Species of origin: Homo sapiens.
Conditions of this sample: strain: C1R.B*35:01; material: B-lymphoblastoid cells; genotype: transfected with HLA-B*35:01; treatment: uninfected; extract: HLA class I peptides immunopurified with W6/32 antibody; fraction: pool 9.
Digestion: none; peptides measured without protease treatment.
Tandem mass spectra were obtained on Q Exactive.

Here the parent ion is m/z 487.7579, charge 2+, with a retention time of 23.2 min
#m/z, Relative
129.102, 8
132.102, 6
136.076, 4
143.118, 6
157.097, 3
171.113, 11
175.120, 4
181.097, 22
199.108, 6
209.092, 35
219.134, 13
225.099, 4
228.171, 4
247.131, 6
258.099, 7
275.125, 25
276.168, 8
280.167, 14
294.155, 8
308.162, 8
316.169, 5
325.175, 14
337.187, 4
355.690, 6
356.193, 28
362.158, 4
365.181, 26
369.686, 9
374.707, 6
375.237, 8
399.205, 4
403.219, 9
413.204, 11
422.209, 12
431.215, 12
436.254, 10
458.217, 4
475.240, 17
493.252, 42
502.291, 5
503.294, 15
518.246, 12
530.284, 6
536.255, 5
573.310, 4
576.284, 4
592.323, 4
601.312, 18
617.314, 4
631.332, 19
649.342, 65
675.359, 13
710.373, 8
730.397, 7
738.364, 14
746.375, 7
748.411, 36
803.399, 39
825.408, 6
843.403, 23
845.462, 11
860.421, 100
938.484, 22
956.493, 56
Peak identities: y1 +L (132.102), y2 +S (219.134), y3 +H (356.193), y4 +H (493.252), y4^2 (247.131), y5 +V (592.323), y6 +G (649.342), y6^2 (325.175), y7 +V (748.411), y7^2 (374.707), y8 +P (845.462), b8 (843.403), b8^2 (422.209), y4-18 (475.240), y6-18 (631.332), y6-18^2 (316.169), y7-18 (730.397), b2-18 (209.092), b3-18 (308.162), b4-18 (365.181), b6-18 (601.312), b7-18 (738.364), b7-18^2 (369.686), b8-18 (825.408), b8-18^2 (413.204), a2 (199.108), int VG-28 (129.102), int VG (157.097), int HS (225.099), int HH (275.125), int GVH (294.155), int HHS (362.158), int GVHH (431.215)
Leading candidate: EPVGVHHSL
P(correct): 99%
Molecular formula: C43H67N13O13
Monoisotopic mass: 973.4981 Da
Share of listed intensity explained: 55%
Cleavages seen: 8 of 8
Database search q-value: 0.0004
Organism: Homo sapiens
Precursor neutral mass: 973.501 Da
Stretches of unproven order: none